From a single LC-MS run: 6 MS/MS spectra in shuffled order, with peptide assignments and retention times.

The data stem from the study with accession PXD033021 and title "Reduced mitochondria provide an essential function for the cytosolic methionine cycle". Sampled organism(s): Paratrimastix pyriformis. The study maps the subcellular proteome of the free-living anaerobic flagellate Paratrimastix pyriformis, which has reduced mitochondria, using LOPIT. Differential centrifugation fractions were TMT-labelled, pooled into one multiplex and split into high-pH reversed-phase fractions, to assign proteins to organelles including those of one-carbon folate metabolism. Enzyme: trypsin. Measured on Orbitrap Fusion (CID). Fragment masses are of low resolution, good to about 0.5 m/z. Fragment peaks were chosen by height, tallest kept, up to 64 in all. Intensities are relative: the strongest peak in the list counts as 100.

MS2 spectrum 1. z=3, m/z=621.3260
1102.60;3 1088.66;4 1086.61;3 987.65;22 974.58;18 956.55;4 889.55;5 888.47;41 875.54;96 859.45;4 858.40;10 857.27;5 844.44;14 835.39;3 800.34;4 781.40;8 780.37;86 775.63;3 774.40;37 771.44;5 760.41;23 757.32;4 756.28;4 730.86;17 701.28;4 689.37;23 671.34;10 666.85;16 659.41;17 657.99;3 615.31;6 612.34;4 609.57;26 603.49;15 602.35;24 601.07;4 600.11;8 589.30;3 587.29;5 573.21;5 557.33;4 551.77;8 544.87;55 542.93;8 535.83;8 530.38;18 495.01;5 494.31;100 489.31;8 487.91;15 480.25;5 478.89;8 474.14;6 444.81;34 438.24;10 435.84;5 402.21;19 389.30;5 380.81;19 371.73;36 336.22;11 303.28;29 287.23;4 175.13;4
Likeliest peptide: (tmt)-GMALSAQVTDEQVQR (prob. 0.99)
Peak annotations: 175.13 y1, 287.23 b1, 303.28 y2, 380.81 b6^2, 402.21 y3, 435.84 b7-18^2, 438.24 y7^2, 444.81 b7^2, 487.91 y8^2, 489.31 b3, 494.31 b8^2, 530.38 y4, 544.87 b9^2, 551.77 y9^2, 587.29 y10^2, 602.35 b4 or b10^2, 657.99 b11-18^2, 659.41 y5, 666.85 b11^2, 671.34 b5-18, 689.37 b5, 730.86 b12^2, 760.41 b6, 774.40 y6, 780.37 b13^2, 844.44 b14^2, 858.40 y7-17, 859.45 y7-17+i, 875.54 y7, 888.47 b7, 889.55 b7+i, 956.55 y8-18, 974.58 y8, 987.65 b8, 1088.66 b9, 1102.60 y9
Recorded at 83.5 min

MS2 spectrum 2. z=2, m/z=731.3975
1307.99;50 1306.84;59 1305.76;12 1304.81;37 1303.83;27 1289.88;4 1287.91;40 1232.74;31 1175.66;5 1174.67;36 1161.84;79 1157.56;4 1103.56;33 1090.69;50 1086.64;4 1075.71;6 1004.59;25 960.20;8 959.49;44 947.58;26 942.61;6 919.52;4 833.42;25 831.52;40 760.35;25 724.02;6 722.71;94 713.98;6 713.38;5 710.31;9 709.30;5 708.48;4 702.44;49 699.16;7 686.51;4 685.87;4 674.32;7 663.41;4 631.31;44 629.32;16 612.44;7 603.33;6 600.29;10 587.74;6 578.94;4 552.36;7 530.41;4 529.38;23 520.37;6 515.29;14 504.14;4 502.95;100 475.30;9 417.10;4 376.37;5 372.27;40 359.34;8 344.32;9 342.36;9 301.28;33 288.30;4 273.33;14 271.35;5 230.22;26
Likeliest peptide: (tmt)-AAMQAMNGVAIR (prob. 0.99)
Peak annotations: 271.35 y2-17, 273.33 a1, 288.30 y2, 301.28 b1, 342.36 y3-17, 344.32 a2, 359.34 y3, 372.27 b2, 475.30 a3, 515.29 y5, 603.33 a4, 612.44 y6-17, 629.32 y6, 631.31 b4, 674.32 a5, 702.44 b5, 722.71 p-18^2, 760.35 y7, 831.52 y8, 833.42 b6, 919.52 a7, 942.61 y9-17, 947.58 b7, 959.49 y9, 1004.59 b8, 1075.71 a9, 1086.64 b9-17, 1090.69 y10, 1103.56 b9, 1157.56 b10-17, 1161.84 y11, 1174.67 b10, 1175.66 b10+i, 1287.91 b11
Recorded at 85.5 min

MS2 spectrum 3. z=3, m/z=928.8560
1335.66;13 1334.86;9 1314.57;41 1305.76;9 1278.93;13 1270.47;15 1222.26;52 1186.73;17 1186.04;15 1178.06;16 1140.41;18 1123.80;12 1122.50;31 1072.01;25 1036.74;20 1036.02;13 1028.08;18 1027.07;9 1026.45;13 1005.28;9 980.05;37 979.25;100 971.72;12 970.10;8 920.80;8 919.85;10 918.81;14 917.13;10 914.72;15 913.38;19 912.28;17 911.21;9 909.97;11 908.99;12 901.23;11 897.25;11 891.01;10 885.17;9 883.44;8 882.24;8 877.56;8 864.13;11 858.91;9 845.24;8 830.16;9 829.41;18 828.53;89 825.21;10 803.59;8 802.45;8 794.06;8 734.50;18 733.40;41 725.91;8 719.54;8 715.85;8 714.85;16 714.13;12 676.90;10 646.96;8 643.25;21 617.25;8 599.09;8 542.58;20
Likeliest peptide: (tmt)-LAQTANPPNPLSPAFFRPPPPVAR (prob. 0.99)
Peak annotations: 542.58 b3, 733.40 y7, 734.50 y7+i, 825.21 y15^2, 828.53 b6, 829.41 b6+i, 882.24 y16^2, 979.25 y18^2, 1036.02 y19^2, 1036.74 y9, 1072.01 y20^2, 1122.50 y21^2, 1123.80 b19^2, 1270.47 b22^2, 1305.76 b23^2
Recorded at 122.7 min

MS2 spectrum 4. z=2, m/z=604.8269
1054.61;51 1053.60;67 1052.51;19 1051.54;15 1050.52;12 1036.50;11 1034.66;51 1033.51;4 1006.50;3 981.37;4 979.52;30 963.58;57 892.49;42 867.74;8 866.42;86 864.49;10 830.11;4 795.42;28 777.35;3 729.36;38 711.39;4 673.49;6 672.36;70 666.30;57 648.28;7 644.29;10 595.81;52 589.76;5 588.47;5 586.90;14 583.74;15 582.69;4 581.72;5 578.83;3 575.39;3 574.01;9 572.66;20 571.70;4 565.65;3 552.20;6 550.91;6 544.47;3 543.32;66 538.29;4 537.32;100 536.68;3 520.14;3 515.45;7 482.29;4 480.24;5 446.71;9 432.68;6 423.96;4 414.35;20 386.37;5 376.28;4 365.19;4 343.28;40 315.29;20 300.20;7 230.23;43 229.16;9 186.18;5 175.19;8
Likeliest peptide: (tmt)-LAEEGYAAR (prob. 0.99)
Peak annotations: 175.19 y1, 229.16 y2-17, 300.20 y3-17, 315.29 a1, 343.28 b1, 386.37 a2, 414.35 b2, 480.24 y4, 515.45 a3, 537.32 y5, 538.29 y5+i, 543.32 b3, 544.47 b3+i, 595.81 p-18^2, 648.28 y6-18, 666.30 y6, 672.36 b4, 673.49 b4+i, 711.39 b5-18, 729.36 b5, 777.35 y7-18, 795.42 y7, 864.49 a6, 866.42 y8, 892.49 b6, 963.58 b7, 1034.66 b8
Recorded at 60.5 min

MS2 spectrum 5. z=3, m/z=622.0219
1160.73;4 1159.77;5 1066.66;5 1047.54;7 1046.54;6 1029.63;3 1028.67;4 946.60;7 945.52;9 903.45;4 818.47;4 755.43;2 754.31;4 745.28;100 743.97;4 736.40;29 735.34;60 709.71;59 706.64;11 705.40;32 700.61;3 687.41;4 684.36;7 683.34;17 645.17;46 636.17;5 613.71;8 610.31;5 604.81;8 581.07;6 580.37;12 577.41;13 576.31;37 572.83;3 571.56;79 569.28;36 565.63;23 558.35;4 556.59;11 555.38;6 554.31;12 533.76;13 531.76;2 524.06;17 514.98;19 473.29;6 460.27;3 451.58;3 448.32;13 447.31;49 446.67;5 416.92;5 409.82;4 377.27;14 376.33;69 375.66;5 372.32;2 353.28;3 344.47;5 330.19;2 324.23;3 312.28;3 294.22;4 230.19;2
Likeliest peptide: (tmt)-AGDYVPLTLEEAK(tmt) (prob. 0.99)
Peak annotations: 330.19 a2, 353.28 y4^2, 376.33 y1, 377.27 y1+i, 409.82 y5^2, 416.92 b6^2, 447.31 y2, 448.32 y2+i, 460.27 y6^2, 473.29 b3, 514.98 b8-18^2, 524.06 b8^2, 558.35 y3-18, 565.63 y8^2, 571.56 b9-18^2, 576.31 y3, 577.41 y3+i, 580.37 b9^2, 645.17 b10^2, 705.40 y4, 709.71 b11^2, 735.34 b5, 736.40 b5+i, 745.28 b12^2, 818.47 y5, 945.52 b7, 1046.54 b8, 1159.77 b9, 1160.73 b9+i
Recorded at 115.1 min

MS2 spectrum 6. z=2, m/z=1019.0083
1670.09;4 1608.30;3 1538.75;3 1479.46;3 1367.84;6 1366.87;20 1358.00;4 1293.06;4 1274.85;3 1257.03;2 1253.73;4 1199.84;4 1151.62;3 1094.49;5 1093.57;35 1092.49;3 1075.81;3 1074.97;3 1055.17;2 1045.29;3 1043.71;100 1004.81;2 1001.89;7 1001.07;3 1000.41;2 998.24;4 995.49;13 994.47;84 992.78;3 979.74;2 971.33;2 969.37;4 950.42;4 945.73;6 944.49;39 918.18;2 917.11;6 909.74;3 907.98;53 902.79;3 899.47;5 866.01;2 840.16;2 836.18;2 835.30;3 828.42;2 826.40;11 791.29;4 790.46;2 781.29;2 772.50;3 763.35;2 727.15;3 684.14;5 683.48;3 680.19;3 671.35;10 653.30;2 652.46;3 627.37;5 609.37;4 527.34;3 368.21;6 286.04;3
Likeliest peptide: (tmt)-STDFTYVPLISDTYW (prob. 0.99)
Peak annotations: 368.21 y2, 652.46 a4, 671.35 y5, 763.35 b5-18, 944.49 b6, 994.47 y8, 995.49 y8+i, 1043.71 b7, 1093.57 y9, 1094.49 y9+i, 1253.73 b9, 1366.87 b10, 1367.84 b10+i
Recorded at 183.7 min